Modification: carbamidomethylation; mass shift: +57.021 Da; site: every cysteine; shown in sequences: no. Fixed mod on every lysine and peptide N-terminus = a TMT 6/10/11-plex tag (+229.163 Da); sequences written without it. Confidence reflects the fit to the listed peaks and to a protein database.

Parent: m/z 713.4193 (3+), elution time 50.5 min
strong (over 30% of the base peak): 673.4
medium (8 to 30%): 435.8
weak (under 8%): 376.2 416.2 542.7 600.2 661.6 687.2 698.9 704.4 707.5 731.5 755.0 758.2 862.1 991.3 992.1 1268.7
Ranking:
* ADTLTPPEVDHKK (strong, 90%)
Calculated monoisotopic mass: 2137.2352 Da; Share of listed intensity explained: 11%; Cleavages seen: 3 of 12; From protein: Septin-4 (SEPTIN4, O43236); Protein positions: 291-303; Observed mass: 2137.236 Da
Peak annotations: b2 (416.2), y3(2+) (435.8), y8(2+) (704.4), b10 (1268.7)

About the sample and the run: Sample organism: Homo sapiens. Protein cleavage by trypsin. The fragmentation method was CID, and the measurements were made on Orbitrap Fusion. Fragment m/z values are accurate only to about 0.5.